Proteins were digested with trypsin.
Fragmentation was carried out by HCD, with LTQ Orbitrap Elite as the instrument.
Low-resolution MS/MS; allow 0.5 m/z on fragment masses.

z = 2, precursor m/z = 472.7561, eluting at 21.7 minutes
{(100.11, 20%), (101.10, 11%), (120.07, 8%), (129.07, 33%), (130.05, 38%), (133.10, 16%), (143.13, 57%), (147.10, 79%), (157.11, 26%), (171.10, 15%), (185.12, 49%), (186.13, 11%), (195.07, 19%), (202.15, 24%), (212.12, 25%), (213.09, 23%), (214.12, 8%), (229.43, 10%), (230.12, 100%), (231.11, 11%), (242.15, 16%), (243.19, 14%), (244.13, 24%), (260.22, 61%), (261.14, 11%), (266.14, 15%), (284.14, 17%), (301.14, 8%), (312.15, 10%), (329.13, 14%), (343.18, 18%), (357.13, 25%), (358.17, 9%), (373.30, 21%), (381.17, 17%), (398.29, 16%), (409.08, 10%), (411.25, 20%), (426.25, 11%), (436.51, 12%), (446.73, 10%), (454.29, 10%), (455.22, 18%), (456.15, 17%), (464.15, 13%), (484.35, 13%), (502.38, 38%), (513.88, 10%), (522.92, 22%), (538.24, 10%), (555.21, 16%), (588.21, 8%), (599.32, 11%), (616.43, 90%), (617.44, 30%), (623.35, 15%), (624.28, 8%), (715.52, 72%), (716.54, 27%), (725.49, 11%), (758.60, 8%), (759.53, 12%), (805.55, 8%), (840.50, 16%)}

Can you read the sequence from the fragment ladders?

The 2+ precursor ion, m/z 472.7561, has neutral mass 943.498 Da.

y series (read from the C-terminus; start 19.018, water plus a proton):
y1 147.10: +128.08 = K/Q
y2 260.22: +113.12 = L/I
y3 373.30: +113.08 = L/I
y4 502.38: +129.08 = E
y5 616.43: +114.05 = N
y6 715.52: +99.09 = V
Remainder from the last y ion to MH+: 228.98 = a gap (could be D + N, or K/Q + T, in either order)

b fragments, read from the N-terminus, starting with one proton (1.007):
b2 230.12: +229.11 = a gap (could be D + N, or K/Q + T, in either order)
b3 329.13: +99.01 = V

The steps fix [229.11]VNELL(K/Q), where a mass stands for residues that they leave open. Each L may be isoleucine.

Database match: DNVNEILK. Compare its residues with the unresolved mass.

- DN: calculated 229.070, observed 229.11
Whole peptide: calculated 943.497 Da, measured 943.498.

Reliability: secure, 99%
Marked peaks: 129.07 = y1-H2O | 147.10 = y1 | 202.15 = a2 | 212.12 = b2-H2O | 230.12 = b2 | 260.22 = y2 | 301.14 = a3 | 312.15 = b3-NH3 | 329.13 = b3 | 373.30 = y3 | 484.35 = y4-H2O | 502.38 = y4 | 555.21 = b5-NH3 | 616.43 = y5 | 617.44 = y5 iso1 | 715.52 = y6 | 716.54 = y6 iso1